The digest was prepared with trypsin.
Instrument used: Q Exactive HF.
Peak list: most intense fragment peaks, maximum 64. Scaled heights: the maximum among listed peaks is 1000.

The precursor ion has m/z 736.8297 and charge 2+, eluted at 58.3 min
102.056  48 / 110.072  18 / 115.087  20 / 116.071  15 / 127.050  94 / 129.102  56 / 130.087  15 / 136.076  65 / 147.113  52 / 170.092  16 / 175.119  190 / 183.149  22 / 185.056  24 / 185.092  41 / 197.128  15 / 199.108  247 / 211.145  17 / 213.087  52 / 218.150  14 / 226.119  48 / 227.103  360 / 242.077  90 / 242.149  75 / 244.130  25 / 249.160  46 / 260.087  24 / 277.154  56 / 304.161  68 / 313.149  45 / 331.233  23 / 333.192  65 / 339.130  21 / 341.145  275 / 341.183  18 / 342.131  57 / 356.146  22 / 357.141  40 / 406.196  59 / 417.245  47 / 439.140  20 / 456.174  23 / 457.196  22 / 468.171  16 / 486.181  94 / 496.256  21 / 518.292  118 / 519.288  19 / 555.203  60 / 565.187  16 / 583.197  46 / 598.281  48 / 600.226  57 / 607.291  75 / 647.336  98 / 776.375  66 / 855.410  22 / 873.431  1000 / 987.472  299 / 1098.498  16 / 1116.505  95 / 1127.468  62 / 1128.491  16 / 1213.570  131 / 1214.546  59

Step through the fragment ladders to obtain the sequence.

A neutral mass of 1471.645 Da follows from the precursor at m/z 736.8297 with charge 2+.

y series (read from the C-terminus; start 19.018, water plus a proton):
y1 175.119: +156.101 = R
y2 304.161: +129.042 = E
y3 417.245: +113.084 = L/I
y4 518.292: +101.047 = T
y5 647.336: +129.044 = E
y6 776.375: +129.039 = E
y7 873.431: +97.056 = P
y8 987.472: +114.041 = N
y9 1116.505: +129.033 = E
y10 1213.570: +97.065 = P
Delta (MH+ - last y): 259.08 = a gap that fits C(+57.02) + V, or M + Q (order open)

Take a proton (1.007) as the start and read the b series from the N-terminus:
b 260.087: +259.080 = a gap that fits C(+57.02) + V, or M + Q (order open)
b 357.141: +97.054 = P
b 486.181: +129.040 = E
b 600.226: +114.045 = N

Putting the steps together: [259.080 Da]PENPEETLER. This is not a full sequence. Leu and Ile weigh the same, so both are written L.

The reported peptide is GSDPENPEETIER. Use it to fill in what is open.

259.080 Da is GSD, whose residues add up to 259.080.
The peptide's calculated mass is 1471.643 Da.

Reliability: high
Explained peaks: 175.119 (y1 +R) | 304.161 (y2 +E) | 417.245 (y3 +I) | 518.292 (y4 +T) | 647.336 (y5 +E) | 776.375 (y6 +E) | 873.431 (y7 +P) | 987.472 (y8 +N) | 1116.505 (y9 +E) | 1213.570 (y10 +P) | 607.291 (y10^2+) | 260.087 (b3 +GSD) | 357.141 (b4 +P) | 486.181 (b5 +E) | 600.226 (b6 +N) | 855.410 (y7-H2O) | 1098.498 (y9-H2O) | 598.281 (y10-H2O^2+) | 127.050 (b2-H2O) | 242.077 (b3-H2O) | 339.130 (b4-H2O) | 468.171 (b5-H2O) | 583.197 (b6-NH3) | 185.092 (internal DP-CO) | 199.108 (internal PE-CO) | 213.087 (internal DP) | 227.103 (internal PE) | 341.145 (internal PEN) | 342.131 (internal DPE) | 356.146 (internal PEE) | 456.174 (internal DPEN) | 457.196 (internal PEET) | 102.056 (imm. E)